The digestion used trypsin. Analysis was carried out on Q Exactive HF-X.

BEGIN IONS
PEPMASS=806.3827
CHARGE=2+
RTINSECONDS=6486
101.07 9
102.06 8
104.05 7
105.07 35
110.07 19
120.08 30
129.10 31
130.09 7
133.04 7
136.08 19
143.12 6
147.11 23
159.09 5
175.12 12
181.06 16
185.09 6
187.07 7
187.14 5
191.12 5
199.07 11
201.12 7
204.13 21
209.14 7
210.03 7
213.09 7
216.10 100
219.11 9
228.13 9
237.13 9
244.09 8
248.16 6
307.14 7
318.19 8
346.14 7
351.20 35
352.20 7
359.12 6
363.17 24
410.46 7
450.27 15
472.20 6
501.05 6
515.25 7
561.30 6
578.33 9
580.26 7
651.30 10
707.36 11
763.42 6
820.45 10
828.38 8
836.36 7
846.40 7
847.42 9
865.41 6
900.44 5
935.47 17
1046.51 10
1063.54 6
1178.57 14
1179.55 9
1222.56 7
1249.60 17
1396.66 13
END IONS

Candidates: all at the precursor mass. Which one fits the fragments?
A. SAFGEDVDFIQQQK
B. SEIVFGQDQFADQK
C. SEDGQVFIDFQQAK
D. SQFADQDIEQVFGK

Option D: SQFADQDIEQVFGK.

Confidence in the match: 99%
Ion assignments:
216.10 b2
351.20 y3
129.10 y1-H2O
120.08 immonium F
363.17 b3
147.11 y1
204.13 y2
1249.60 y11
935.47 y8
450.27 y4
1178.57 y10
1396.66 y12
707.36 y6
199.07 b2-NH3
820.45 y7
1046.51 y9-NH3
219.11 internal FA
578.33 y5
228.13 internal QV
101.07 immonium Q
244.09 internal DQ
102.06 immonium E
130.09 y1-NH3
187.07 internal AD
346.14 b3-NH3
1063.54 y9
561.30 y5-NH3
359.12 internal DQD
191.12 internal FA-CO